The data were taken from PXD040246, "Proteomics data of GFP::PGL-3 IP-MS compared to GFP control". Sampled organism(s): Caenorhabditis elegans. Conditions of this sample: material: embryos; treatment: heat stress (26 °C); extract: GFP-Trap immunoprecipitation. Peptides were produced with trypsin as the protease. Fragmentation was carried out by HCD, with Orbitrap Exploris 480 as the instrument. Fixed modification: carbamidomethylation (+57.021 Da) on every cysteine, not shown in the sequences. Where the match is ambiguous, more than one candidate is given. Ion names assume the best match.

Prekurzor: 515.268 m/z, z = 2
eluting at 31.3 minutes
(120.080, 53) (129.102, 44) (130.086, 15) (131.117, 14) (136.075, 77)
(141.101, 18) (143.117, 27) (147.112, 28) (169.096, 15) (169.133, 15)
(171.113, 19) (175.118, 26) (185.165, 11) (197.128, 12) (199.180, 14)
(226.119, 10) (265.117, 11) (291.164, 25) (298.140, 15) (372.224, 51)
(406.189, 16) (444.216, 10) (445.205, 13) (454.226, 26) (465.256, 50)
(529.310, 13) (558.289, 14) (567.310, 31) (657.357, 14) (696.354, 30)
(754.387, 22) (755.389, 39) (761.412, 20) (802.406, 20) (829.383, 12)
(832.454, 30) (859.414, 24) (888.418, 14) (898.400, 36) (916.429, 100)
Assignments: y1 at 147.112; y3 at 291.164; y4 at 454.226; y5 at 567.310; y6 at 696.354; y7 at 859.414; y8 at 916.429; b2 at 171.113; y1-H2O at 129.102; y1-NH3 at 130.086; b4-H2O at 445.205; b5-H2O at 558.289; a2 at 143.117; immonium Y at 136.075
Ranking:
  LGYELYGSK (99%)
Modified residues: none | Formula: C48H72N10O15 | Bonds covered: 7 of 8 | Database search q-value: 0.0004 | Protein match: Multifunctional protein pyr-1 (pyr-1, Q18990) | Protein's organism: Caenorhabditis elegans | Observed mass: 1028.521 Da | Order taken from the database: G7-S8